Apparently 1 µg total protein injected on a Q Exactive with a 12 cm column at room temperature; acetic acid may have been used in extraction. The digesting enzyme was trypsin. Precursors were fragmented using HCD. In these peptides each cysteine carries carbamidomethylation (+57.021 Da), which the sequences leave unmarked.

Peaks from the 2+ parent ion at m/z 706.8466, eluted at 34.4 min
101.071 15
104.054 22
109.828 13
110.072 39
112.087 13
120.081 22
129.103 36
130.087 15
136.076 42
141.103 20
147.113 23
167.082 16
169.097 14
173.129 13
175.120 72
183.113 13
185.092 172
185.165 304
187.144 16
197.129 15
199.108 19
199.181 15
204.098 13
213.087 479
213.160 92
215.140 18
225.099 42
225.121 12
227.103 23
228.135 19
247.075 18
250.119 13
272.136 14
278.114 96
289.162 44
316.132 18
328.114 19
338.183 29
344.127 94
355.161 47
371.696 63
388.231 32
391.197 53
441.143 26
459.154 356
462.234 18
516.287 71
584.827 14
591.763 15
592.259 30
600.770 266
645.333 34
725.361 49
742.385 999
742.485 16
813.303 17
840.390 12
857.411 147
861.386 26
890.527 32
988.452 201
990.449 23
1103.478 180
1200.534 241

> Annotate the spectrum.
175.120 [y1 +R], 289.162 [y2 +N], 388.231 [y3 +V], 516.287 [y4 +Q], 645.333 [y5 +E], 742.385 [y6 +P], 371.696 [y6 2+], 857.411 [y7 +D], 988.452 [y8 +M], 1103.478 [y9 +D], 1200.534 [y10 +P], 600.770 [y10 2+], 213.160 [b2 +IV], 272.136 [y2-NH3], 725.361 [y6-NH3], 840.390 [y7-NH3], 591.763 [y10-H2O 2+], 592.259 [y10-NH3 2+], 185.165 [a2], 185.092 [int PD-CO], 197.129 [int VP], 199.108 [int PE-CO], 213.087 [int PD], 227.103 [int PE], 228.135 [int QV], 247.075 [int DM], 344.127 [int PDM], 355.161 [int PEQ], 459.154 [int PDMD], 101.071 [Q immonium], 104.054 [M immonium], 112.087 [R-NH3 immonium]

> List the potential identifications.
1) IVPDMDPEQVNR (near certain, 99%)

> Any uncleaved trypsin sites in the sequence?
Zero.

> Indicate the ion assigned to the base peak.
The peak at m/z 742.385 is the ion y6, which here means the last 6 residues (PEQVNR), charge 1+.

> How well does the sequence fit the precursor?
The error is +1.5 ppm, given a calculated m/z of 706.8456.

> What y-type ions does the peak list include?
y1, y2, y3, y4, y5, y6, y7, y8, y9 and y10.